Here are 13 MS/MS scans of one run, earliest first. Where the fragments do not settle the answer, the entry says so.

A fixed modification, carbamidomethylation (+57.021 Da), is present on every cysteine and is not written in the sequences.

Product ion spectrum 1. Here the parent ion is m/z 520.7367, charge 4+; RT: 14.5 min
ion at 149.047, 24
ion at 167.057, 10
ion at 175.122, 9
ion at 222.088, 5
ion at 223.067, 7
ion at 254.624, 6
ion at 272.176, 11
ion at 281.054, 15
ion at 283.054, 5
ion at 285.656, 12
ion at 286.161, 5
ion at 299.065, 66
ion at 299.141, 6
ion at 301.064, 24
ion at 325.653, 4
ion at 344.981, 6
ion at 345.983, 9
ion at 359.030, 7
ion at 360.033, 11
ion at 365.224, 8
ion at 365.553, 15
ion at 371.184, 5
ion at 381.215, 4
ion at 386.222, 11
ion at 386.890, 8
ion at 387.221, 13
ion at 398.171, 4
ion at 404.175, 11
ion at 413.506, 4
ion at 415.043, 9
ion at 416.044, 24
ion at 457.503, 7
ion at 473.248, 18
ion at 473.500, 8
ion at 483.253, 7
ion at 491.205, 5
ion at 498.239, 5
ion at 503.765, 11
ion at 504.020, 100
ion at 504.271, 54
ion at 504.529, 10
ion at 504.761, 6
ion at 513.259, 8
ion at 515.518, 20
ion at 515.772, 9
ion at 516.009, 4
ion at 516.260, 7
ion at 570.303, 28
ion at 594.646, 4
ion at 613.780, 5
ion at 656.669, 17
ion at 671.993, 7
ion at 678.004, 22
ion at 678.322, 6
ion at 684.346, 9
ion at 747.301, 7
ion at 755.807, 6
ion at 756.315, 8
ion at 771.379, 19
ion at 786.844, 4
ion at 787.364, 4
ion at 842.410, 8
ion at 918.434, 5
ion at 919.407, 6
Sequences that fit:
1. CPLHSCVSCHASNPSNPR - 0.99
Mods: only the fixed ones
Calculated mass: 2078.8833 Da
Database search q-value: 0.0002
Precursor neutral mass: 2078.918 Da
Matched peaks: y1 at 175.122, b4^2+ at 254.624, y2 at 272.176, y5^2+ at 285.656, b3 at 371.184, y3 at 386.222, b10^3+ at 413.506, y4 at 473.248, y5 at 570.303, y11^2+ at 613.780, y6 at 684.346, b13-NH3^2+ at 747.301, b13^2+ at 755.807, b13^2+ 13C at 756.315, y7 at 771.379, y14^2+ at 786.844, y8 at 842.410

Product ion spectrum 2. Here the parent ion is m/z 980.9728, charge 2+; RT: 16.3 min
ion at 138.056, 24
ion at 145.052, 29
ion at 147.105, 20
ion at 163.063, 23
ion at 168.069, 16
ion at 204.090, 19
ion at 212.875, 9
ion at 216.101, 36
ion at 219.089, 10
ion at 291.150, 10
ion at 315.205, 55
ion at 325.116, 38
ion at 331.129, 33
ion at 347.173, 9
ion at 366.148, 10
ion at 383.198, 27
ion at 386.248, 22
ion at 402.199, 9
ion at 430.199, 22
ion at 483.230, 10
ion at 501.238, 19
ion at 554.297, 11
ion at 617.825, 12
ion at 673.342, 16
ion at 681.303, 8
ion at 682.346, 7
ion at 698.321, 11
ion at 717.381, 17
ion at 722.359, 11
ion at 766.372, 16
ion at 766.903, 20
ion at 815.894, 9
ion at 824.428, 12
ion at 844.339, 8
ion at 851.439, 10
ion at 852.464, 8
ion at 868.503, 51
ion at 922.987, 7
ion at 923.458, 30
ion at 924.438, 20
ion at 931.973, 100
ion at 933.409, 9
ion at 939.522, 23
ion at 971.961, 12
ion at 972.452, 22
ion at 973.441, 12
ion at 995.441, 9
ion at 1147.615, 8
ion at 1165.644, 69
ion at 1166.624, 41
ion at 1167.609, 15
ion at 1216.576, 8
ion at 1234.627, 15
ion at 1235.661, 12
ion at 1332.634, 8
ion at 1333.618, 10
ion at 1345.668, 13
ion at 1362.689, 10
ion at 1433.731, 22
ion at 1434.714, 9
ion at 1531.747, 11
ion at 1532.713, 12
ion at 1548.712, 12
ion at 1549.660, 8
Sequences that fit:
1. NTDVAQS[+79.9663]PEAPKQEAPAK - 0.99
Mods: phosphorylation on S7
Calculated mass: 1959.8939 Da
Precursor neutral mass: 1959.931 Da
Matched peaks: b2 at 216.101, y3 at 315.205, b3 at 331.129, y4 at 386.248, b4 at 430.199, b5-H2O at 483.230, b5 at 501.238, internal-PKQEA at 554.297, y12-H3PO4^2+ at 617.825, b7-H3PO4 at 698.321, y14-H3PO4^2+ at 717.381, y14^2+ at 766.372, y15-H3PO4^2+ at 766.903, y15^2+ at 815.894, y16-H3PO4^2+ at 824.428, y8 at 868.503, precursor-H3PO4^2+ at 931.973, y9 at 939.522, precursor-H2O^2+ at 971.961, precursor-NH3^2+ at 972.452, b10-H3PO4 at 995.441, y11-H2O at 1147.615, y11 at 1165.644, y12 at 1332.634, y14 at 1531.747

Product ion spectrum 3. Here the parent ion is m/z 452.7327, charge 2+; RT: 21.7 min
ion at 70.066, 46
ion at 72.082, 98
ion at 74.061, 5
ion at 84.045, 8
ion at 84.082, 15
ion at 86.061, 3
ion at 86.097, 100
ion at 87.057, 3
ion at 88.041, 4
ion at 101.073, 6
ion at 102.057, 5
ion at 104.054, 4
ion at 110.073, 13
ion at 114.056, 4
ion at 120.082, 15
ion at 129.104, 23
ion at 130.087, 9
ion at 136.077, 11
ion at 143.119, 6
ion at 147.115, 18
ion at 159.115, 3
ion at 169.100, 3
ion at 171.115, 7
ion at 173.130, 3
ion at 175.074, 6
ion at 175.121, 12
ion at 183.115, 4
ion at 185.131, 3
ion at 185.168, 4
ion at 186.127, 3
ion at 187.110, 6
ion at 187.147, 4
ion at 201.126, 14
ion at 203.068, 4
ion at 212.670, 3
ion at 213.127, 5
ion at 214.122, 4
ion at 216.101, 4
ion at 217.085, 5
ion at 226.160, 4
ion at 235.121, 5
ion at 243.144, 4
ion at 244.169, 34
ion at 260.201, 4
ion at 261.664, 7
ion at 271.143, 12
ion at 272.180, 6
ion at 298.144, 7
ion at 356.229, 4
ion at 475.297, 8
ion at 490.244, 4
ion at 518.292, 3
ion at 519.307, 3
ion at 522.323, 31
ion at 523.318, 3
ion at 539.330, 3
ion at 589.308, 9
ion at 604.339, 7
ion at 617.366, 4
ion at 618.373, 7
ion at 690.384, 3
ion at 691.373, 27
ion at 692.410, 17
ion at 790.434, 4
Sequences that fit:
1. DSIVMDPK - 0.25
Precursor neutral mass: 903.451 Da
Matched peaks: immonium P at 70.066, immonium V at 72.082, immonium K-NH3 at 84.082, immonium L/I at 86.097, a1 at 88.041, immonium M at 104.054, y1-H2O at 129.104, y1-NH3 at 130.087, y1 at 147.115, a2 at 175.074, b2 at 203.068, y2 at 244.169, b3-H2O at 298.144, y5 at 589.308

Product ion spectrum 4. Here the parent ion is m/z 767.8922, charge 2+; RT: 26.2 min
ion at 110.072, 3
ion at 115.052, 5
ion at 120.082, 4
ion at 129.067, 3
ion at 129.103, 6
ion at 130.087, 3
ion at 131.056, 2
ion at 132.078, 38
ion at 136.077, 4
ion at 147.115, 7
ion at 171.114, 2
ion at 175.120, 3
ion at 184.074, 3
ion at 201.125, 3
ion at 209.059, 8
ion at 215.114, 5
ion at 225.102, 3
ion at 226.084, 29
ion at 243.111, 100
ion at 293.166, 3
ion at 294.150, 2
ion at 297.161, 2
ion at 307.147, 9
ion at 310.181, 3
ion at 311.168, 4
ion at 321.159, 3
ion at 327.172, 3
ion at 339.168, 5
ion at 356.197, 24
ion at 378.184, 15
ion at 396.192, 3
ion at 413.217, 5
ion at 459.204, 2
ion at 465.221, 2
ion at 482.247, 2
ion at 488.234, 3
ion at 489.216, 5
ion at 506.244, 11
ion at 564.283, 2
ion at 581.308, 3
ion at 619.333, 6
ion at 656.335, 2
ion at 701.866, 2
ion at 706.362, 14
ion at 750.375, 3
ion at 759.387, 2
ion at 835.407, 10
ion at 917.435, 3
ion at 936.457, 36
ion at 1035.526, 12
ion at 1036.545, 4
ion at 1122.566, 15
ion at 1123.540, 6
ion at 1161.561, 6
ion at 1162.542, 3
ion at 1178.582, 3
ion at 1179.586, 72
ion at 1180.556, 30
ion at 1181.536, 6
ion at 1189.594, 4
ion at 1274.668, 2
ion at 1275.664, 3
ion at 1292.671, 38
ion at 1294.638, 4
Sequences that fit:
1. NQIGSVTESIQACK - 0.50
2. NQIGSVTESLQACK - 0.50
The sequence fits with Ile and with Leu.
Precursor neutral mass: 1533.770 Da
Matched peaks for the leading candidate: y1-H2O at 129.103, y1-NH3 at 130.087, y1 at 147.115, internal-IG at 171.114, internal-VT at 201.125, a2 at 215.114, b2-H2O at 225.102, b2-NH3 at 226.084, b2 at 243.111, y2 at 307.147, b3-NH3 at 339.168, b3 at 356.197, y3 at 378.184, b4-NH3 at 396.192, b4 at 413.217, b5-H2O at 482.247, y4-H2O at 488.234, y4-NH3 at 489.216, y4 at 506.244, b6-H2O at 581.308, y5 at 619.333, y13-H2O^2+ at 701.866, y6 at 706.362, precursor-NH3^2+ at 759.387, y7 at 835.407, y8 at 936.457, y9 at 1035.526, y10 at 1122.566, y11-H2O at 1161.561, y11-NH3 at 1162.542, y11 at 1179.586, y12-H2O at 1274.668, y12-H2O 13C at 1275.664, y12 at 1292.671

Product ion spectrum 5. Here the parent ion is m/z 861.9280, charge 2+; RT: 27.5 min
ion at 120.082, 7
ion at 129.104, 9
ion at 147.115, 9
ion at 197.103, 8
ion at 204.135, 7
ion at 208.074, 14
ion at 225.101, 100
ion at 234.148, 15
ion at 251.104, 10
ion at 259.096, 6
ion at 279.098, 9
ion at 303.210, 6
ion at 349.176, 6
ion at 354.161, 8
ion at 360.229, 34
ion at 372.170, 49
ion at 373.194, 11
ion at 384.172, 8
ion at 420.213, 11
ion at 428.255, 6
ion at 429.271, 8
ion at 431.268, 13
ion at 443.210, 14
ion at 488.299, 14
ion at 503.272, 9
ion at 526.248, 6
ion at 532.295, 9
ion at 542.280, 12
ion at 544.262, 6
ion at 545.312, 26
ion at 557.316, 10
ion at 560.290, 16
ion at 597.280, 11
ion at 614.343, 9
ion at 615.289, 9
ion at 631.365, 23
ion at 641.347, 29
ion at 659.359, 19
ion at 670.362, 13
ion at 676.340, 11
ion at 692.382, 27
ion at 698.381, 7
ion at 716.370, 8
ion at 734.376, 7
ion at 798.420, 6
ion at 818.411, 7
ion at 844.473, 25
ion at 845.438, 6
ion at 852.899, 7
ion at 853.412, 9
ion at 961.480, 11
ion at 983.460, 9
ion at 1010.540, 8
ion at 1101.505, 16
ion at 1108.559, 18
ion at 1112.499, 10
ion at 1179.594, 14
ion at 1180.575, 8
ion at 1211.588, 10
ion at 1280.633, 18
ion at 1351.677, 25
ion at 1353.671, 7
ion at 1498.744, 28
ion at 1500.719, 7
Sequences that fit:
1. SHFATAFYQHLADSK - 0.99
Mods: none
Calculated mass: 1721.8162 Da
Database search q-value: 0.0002
Precursor neutral mass: 1721.841 Da
Matched peaks: immonium F at 120.082, y1-H2O at 129.104, y1 at 147.115, a2 at 197.103, b2 at 225.101, y2 at 234.148, y3 at 349.176, b3-H2O at 354.161, b3 at 372.170, y4 at 420.213, b4 at 443.210, b5-H2O at 526.248, internal-YQHL at 542.280, b5 at 544.262, b6-H2O at 597.280, b6 at 615.289, y6 at 670.362, y12^2+ at 676.340, y7 at 798.420, y14^2+ at 818.411, precursor-NH3^2+ at 853.412, y8 at 961.480, y9 at 1108.559, y10 at 1179.594, y11 at 1280.633, y12 at 1351.677, y13 at 1498.744

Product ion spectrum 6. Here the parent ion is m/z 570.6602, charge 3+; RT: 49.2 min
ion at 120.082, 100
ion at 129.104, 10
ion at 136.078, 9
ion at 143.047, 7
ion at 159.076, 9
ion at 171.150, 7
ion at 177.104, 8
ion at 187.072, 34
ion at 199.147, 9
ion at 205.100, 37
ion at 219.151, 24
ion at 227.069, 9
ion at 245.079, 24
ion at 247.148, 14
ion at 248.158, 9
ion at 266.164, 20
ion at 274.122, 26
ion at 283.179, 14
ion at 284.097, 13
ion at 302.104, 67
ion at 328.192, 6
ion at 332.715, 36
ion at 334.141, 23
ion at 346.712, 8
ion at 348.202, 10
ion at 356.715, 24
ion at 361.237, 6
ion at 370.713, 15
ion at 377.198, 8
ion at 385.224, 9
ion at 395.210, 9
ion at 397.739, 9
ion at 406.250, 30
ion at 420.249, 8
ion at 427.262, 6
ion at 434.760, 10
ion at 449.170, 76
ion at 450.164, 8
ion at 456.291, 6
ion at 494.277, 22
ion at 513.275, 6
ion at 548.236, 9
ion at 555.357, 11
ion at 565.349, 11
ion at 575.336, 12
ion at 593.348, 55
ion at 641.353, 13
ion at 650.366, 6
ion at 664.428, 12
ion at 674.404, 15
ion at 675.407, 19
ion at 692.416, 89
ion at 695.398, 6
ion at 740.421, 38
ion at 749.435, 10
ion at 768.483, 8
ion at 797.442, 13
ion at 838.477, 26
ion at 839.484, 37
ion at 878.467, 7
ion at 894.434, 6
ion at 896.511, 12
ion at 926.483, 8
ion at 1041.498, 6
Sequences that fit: unknown
Precursor neutral mass: 1708.959 Da

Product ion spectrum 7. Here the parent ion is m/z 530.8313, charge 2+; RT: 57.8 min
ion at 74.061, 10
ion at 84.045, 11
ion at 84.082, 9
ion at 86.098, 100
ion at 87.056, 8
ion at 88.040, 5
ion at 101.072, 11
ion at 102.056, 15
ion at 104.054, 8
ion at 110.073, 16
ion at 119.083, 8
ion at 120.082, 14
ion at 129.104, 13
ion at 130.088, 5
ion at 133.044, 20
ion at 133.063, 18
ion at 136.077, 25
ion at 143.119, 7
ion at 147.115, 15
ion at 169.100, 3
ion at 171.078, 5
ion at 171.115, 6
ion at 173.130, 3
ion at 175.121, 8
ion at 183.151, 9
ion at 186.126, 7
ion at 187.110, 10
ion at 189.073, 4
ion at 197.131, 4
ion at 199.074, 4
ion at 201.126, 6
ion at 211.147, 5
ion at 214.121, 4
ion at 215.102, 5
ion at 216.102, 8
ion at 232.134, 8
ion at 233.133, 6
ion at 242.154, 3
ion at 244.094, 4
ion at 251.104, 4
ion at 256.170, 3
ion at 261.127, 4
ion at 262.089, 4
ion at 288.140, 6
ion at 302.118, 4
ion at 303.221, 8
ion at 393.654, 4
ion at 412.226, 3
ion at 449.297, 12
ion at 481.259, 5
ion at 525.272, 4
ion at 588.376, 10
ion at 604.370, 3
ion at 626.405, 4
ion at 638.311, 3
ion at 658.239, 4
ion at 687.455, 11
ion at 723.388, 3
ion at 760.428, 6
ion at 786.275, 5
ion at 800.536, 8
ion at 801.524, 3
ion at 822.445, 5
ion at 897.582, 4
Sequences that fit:
1. YPLVINTLK - 0.60
Precursor neutral mass: 1059.648 Da
Matched peaks: immonium T at 74.061, immonium K-NH3 at 84.082, immonium L/I at 86.098, immonium N at 87.056, y1-H2O at 129.104, y1-NH3 at 130.088, immonium Y at 136.077, y1 at 147.115, a2 at 233.133, b2 at 261.127, y8^2+ at 449.297, y5 at 588.376, y6 at 687.455, y7 at 800.536, y8 at 897.582

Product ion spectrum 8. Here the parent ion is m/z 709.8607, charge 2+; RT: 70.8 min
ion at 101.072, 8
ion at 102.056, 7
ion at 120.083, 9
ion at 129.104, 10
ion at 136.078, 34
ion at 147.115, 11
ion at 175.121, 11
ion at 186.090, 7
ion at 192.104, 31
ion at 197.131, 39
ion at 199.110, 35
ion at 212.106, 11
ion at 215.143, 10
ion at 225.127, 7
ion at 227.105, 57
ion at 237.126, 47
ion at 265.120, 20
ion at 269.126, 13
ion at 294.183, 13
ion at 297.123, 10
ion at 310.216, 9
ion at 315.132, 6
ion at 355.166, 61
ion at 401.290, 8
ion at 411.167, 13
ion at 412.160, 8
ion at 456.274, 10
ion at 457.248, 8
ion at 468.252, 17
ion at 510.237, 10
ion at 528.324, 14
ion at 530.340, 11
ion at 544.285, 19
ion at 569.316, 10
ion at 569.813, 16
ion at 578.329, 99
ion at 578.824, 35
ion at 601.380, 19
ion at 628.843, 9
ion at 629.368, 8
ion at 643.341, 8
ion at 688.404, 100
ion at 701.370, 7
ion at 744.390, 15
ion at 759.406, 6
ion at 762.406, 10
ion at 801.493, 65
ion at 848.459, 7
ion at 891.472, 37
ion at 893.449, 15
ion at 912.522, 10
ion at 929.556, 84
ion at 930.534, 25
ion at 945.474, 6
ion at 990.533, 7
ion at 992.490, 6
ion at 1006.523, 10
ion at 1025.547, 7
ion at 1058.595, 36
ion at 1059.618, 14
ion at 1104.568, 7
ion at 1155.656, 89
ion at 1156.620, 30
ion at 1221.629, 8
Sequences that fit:
1. EGGANVFTVSYFK - 0.99
Mods: none
Calculated mass: 1417.6878 Da
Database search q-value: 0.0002
Precursor neutral mass: 1417.707 Da
Matched peaks: a1 at 102.056, immonium F at 120.083, y1-H2O at 129.104, immonium Y at 136.078, y1 at 147.115, y2 at 294.183, b4-H2O at 297.123, b4 at 315.132, b5-H2O at 411.167, y3 at 457.248, b6-H2O at 510.237, y4 at 544.285, y5 at 643.341, y6 at 744.390, y7 at 891.472, y8 at 990.533, y9 at 1104.568

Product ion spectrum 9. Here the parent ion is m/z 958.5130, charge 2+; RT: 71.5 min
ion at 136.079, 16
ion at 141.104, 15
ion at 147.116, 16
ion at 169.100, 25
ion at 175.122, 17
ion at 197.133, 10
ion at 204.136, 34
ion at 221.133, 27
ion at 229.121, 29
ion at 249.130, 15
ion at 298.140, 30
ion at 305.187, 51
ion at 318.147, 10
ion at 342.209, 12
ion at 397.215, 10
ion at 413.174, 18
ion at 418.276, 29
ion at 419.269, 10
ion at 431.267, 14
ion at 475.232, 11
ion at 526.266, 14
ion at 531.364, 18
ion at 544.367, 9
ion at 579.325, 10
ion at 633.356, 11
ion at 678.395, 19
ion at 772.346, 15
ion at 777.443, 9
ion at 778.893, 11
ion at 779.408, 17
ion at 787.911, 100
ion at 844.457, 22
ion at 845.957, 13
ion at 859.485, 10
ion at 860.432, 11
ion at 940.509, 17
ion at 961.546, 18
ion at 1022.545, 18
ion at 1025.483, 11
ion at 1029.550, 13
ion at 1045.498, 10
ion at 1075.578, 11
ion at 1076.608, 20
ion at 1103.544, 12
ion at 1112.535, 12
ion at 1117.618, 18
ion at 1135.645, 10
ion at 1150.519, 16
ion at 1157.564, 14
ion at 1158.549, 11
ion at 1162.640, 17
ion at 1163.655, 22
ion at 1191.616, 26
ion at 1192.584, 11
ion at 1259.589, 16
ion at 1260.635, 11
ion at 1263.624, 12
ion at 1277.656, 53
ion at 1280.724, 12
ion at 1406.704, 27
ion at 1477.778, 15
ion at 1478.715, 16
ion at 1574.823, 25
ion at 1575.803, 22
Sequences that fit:
1. IDLPAEN[+0.9840]SNSETIIITGK - 0.65
2. IDLPAENSN[+0.9840]SETIIITGK - 0.20
The peaks do not settle the modification site.
Precursor neutral mass: 1915.011 Da
Matched peaks for the leading candidate: y1 at 147.116, y2 at 204.136, b2 at 229.121, y3 at 305.187, b3 at 342.209, internal-DLPA at 397.215, internal-PAEN[+0.9840] at 413.174, y4 at 418.276, y5 at 531.364, y15-H2O^2+ at 778.893, y15-NH3^2+ at 779.408, y15^2+ at 787.911, y16^2+ at 844.457, y9 at 961.546, y11 at 1162.640, y12-NH3 at 1260.635, y12 at 1277.656, y13 at 1406.704, y14 at 1477.778, y15 at 1574.823

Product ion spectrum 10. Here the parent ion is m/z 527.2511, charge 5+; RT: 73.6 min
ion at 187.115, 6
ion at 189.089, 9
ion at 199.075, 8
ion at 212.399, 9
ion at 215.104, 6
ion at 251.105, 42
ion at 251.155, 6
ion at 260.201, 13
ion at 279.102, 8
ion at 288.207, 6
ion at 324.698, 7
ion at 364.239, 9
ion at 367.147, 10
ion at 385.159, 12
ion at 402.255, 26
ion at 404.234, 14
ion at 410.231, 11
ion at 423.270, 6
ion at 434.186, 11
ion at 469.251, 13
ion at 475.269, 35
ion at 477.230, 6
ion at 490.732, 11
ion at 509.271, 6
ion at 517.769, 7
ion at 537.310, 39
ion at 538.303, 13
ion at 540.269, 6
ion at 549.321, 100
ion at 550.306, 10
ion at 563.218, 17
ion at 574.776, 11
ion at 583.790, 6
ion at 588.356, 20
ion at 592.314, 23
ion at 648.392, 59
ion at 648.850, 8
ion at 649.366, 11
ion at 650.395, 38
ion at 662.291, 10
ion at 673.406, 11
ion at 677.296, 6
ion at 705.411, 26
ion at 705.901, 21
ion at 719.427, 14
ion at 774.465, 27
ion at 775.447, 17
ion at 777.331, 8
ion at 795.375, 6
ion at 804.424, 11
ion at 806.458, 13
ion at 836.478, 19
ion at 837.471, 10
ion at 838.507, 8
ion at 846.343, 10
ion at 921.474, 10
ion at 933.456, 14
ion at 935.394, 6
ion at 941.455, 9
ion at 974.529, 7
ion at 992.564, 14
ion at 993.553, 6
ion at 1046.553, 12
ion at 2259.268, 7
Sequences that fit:
1. GIHFCHDLVSLCNFHN[+0.9840]YDNLR - 0.60
Precursor neutral mass: 2631.219 Da
Matched peaks: y2 at 288.207, y3 at 402.255, b7^2+ at 434.186, b8^2+ at 490.732, b9^2+ at 540.269, b10-H2O^2+ at 574.776, y10^2+ at 677.296, y6 at 795.375

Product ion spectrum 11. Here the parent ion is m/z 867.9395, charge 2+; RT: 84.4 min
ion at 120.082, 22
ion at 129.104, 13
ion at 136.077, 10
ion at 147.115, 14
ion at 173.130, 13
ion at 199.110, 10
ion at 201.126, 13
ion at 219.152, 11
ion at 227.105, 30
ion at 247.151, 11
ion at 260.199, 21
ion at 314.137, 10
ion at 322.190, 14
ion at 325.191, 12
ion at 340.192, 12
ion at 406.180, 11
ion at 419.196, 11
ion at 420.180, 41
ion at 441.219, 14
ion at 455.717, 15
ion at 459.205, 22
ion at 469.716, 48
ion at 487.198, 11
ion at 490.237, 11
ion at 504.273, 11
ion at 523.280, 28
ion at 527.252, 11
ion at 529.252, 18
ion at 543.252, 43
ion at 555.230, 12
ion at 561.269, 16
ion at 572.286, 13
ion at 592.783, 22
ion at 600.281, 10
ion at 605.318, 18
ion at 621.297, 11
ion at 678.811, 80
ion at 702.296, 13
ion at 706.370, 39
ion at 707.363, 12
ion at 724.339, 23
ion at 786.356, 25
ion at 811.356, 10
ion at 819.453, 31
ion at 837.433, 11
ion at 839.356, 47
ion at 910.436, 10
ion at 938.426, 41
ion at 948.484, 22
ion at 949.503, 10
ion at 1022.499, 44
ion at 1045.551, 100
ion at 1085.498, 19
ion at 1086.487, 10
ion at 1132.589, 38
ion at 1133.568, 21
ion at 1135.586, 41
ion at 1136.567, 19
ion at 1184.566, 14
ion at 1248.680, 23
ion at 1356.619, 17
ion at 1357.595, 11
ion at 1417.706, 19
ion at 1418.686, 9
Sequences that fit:
1. GGEGWILGQIYANNDK - 0.90
Mods: none
Calculated mass: 1733.8373 Da
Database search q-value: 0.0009
Precursor neutral mass: 1733.864 Da
Matched peaks: y1-H2O at 129.104, immonium Y at 136.077, y1 at 147.115, a5 at 459.205, b5 at 487.198, y4 at 490.237, y5-H2O at 543.252, y5 at 561.269, a6 at 572.286, b6 at 600.281, y6 at 724.339, y7 at 837.433, y9 at 1022.499, y10 at 1135.586, y11 at 1248.680, y12-NH3 at 1417.706

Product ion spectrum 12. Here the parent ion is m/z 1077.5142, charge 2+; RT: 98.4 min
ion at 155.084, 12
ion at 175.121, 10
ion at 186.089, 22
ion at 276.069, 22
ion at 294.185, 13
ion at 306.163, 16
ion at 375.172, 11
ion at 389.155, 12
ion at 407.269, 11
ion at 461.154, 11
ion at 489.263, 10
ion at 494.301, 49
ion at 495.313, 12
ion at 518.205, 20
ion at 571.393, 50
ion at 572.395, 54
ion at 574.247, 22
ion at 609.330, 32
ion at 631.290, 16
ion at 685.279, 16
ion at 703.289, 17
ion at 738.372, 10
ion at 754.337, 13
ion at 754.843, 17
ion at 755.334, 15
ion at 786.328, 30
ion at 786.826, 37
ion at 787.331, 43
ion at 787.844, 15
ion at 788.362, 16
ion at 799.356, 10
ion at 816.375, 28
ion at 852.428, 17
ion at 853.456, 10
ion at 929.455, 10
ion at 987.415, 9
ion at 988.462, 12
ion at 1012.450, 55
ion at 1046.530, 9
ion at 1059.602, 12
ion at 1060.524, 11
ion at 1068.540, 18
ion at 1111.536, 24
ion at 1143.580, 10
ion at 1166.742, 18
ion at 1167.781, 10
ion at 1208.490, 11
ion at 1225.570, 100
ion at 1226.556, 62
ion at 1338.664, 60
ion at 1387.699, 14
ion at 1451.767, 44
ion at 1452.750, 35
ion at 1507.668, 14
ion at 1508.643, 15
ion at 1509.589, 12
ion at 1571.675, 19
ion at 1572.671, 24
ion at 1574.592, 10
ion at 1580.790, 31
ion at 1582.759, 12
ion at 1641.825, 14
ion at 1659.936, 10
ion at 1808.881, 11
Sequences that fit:
1. GQCDLELINVCNEN[+0.9840]SLFK - 0.99
Mods: deamidation on N14
Calculated mass: 2152.9769 Da
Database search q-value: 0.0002
Precursor neutral mass: 2153.014 Da
Matched peaks: b2 at 186.089, y2 at 294.185, internal-CDL at 389.155, y3 at 407.269, b4 at 461.154, y4 at 494.301, y5 at 609.330, b6-H2O at 685.279, b6 at 703.289, y6 at 738.372, b7 at 816.375, y7 at 852.428, b8 at 929.455, y8 at 1012.450, y9 at 1111.536, y10 at 1225.570, y11 at 1338.664, y13 at 1580.790, y15 at 1808.881

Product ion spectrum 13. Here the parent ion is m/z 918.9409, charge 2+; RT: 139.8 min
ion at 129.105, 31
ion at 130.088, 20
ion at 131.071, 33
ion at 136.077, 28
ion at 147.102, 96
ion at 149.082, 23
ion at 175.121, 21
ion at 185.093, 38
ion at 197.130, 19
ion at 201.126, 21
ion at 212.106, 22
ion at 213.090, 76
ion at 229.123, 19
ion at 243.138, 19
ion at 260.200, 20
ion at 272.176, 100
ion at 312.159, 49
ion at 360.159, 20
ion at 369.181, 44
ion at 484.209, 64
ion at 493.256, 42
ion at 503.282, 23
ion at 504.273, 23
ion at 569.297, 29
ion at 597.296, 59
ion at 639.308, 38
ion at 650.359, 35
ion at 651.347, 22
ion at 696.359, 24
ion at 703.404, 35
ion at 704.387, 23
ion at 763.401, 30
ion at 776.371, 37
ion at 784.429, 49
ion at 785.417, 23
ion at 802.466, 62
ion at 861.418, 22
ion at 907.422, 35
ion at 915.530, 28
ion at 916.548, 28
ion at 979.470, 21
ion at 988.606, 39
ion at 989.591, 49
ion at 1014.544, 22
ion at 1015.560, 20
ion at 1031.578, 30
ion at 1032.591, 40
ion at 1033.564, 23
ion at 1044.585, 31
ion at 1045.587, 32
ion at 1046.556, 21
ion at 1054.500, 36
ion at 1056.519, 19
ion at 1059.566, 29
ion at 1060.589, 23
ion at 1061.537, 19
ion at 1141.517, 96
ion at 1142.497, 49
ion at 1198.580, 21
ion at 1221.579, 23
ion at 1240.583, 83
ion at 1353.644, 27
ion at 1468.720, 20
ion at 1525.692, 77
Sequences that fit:
1. DPVGDIVSFMHSFEEK - 0.99
Mods: none
Calculated mass: 1835.8400 Da
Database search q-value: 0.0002
Precursor neutral mass: 1835.867 Da
Matched peaks: y1-H2O at 129.105, y1-NH3 at 130.088, a2 at 185.093, b2 at 213.090, b3 at 312.159, b4 at 369.181, b5 at 484.209, a6 at 569.297, b6 at 597.296, y5 at 639.308, b7 at 696.359, y6 at 776.371, y15^2+ at 861.418, y7 at 907.422, y8 at 1054.500, y9 at 1141.517, b11 at 1198.580, y10 at 1240.583, y11 at 1353.644, y12 at 1468.720, y13 at 1525.692

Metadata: Origin (species): Homo sapiens. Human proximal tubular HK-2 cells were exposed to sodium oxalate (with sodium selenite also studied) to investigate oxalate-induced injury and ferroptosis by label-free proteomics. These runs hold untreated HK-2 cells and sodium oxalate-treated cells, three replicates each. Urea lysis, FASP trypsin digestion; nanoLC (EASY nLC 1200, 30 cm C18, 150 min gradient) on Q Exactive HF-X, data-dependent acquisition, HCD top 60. Sample details: strain: HK-2; material: cells; treatment: sodium oxalate. The proteins underwent trypsin digestion. Fragmentation used: HCD.